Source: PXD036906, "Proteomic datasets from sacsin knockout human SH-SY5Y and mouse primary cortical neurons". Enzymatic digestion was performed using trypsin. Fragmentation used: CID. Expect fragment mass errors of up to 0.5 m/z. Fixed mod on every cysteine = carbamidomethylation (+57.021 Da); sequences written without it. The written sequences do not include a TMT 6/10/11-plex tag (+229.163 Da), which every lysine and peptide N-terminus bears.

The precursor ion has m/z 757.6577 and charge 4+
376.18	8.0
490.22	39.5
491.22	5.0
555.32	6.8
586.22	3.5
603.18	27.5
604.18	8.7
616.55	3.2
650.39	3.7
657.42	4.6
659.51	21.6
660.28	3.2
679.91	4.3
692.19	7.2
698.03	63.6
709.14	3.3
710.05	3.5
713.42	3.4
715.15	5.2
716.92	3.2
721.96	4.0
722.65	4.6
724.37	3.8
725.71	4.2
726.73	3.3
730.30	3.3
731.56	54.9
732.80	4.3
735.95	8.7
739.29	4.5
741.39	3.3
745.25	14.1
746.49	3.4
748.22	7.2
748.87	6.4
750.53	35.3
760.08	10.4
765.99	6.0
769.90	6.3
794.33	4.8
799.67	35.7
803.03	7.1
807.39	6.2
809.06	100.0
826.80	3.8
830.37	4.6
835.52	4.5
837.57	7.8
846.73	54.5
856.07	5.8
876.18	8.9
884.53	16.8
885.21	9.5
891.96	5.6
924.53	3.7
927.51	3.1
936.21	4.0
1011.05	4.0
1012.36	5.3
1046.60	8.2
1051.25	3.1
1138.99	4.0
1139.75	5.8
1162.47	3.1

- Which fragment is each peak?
  376.18 y1, 490.22 y2, 603.18 y3, 750.53 y4, 659.51 y8++, 835.52 y11++, 891.96 y12++, 713.42 b5, 876.18 b6, 856.07 b13++, 924.53 b14++, 1046.60 b16++, 698.03 b16+++, 760.08 b17+++, 809.06 b18+++, 846.73 b19+++ or b13-H2O++, 491.22 y2 isotope, 604.18 y3 isotope

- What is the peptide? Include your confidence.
  GIELAYLQQLHSQHEDWFINK
Match confidence: almost certain

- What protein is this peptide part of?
  Deoxyguanosine kinase, mitochondrial (Dguok, Q9QX60), residues 213 to 233.

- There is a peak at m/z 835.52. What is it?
  The peak at m/z 835.52 is assigned to y11++, which represents the last 11 residues (HSQHEDWFINK), charge 2+.

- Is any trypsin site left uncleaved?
  Count: 0.